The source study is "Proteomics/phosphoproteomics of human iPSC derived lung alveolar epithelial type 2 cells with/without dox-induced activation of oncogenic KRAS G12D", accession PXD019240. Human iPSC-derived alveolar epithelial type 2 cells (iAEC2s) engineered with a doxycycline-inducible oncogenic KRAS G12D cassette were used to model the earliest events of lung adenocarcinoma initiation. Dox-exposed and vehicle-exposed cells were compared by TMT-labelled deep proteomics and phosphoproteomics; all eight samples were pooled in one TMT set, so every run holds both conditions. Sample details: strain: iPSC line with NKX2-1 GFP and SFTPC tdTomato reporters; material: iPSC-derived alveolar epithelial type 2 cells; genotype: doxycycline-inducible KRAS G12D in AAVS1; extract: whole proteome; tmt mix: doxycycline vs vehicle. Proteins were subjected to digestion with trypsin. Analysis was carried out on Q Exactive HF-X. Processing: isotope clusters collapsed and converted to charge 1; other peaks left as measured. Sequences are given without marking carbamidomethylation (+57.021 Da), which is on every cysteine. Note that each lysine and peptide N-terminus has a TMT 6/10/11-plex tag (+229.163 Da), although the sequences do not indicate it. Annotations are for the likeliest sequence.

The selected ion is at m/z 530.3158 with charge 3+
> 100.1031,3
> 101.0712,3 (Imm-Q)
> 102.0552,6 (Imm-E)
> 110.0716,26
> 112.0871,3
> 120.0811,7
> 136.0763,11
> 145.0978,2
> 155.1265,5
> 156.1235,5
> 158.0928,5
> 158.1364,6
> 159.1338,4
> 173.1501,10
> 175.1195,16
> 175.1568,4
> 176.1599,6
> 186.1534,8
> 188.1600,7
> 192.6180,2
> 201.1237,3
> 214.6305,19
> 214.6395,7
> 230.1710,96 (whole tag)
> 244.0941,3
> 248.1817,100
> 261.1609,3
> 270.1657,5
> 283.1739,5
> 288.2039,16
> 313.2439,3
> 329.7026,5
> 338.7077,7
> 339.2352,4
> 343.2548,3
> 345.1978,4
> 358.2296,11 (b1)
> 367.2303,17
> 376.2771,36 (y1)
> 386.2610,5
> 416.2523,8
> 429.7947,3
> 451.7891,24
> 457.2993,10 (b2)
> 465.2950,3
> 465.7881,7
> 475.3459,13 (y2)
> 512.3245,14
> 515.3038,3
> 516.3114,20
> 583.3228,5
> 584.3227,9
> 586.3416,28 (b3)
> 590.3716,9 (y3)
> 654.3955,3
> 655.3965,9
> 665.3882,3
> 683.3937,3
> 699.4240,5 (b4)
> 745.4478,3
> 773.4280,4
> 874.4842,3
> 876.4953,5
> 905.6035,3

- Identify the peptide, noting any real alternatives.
    QVELTAQDVK [very high, 99%]

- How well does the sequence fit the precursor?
  Calc. m/z 530.3152, error +1.1 ppm.

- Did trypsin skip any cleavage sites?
  None were missed.

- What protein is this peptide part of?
  Nitric oxide-associated protein 1 (NOA1, Q8NC60), residues 480 to 489.

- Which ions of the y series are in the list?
  y1, y2 and y3.